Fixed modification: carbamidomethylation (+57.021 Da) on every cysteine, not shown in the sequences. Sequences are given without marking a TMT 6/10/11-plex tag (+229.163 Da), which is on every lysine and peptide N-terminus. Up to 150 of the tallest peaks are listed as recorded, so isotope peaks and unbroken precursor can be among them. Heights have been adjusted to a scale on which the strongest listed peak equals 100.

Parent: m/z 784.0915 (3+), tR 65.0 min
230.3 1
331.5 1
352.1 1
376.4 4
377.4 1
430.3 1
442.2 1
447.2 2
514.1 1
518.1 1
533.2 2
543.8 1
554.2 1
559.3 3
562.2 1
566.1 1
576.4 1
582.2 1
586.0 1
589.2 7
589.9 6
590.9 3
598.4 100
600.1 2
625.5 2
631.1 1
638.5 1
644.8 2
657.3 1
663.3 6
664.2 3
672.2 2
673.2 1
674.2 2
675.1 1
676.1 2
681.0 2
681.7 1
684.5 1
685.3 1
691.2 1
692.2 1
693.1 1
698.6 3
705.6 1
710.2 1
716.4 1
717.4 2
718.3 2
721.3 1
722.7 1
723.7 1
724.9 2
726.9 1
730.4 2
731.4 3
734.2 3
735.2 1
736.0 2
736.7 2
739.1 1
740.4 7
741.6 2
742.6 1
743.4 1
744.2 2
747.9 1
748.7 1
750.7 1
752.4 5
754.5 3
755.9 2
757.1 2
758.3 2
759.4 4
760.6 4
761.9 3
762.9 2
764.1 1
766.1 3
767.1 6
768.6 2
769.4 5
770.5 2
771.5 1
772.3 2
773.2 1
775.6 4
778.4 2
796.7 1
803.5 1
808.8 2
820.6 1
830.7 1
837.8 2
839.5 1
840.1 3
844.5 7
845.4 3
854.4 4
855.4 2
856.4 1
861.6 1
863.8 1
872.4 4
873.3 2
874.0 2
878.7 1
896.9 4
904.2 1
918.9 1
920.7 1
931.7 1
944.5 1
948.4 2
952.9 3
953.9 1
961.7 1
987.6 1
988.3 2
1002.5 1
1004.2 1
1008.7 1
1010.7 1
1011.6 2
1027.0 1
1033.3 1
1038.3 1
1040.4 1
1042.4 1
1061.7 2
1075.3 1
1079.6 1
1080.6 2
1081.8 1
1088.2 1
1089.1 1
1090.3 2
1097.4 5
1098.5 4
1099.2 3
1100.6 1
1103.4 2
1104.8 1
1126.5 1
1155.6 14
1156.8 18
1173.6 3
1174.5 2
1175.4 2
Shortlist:
- TVELSIPADPANLDSEAK plus a sodium ion in place of a proton (+21.982 Da), site not determined (90%)
Protein: Acetyl-CoA carboxylase 1 (ACACA, Q13085); Protein positions: 1992-2009
Peak identities:
* 447.2 = y2
* 663.3 = y4
* 598.4 = y9²⁺
* 759.4 = b5
* 1155.6 = b9
* 664.2 = y4 13C

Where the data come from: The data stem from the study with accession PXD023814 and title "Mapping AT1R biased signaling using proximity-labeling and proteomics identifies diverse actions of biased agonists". The sample is from Homo sapiens. The sample: material: cells (streptavidin-enriched proximity-labeled proteins); genotype: doxycycline-inducible AT1R-APEX overexpression; extract: biotin-streptavidin enrichment; method: TMT multiplexed labeling, Orbitrap. Cleaved with trypsin. The spectra were recorded with CID fragmentation. Fragment m/z values are accurate only to about 0.5.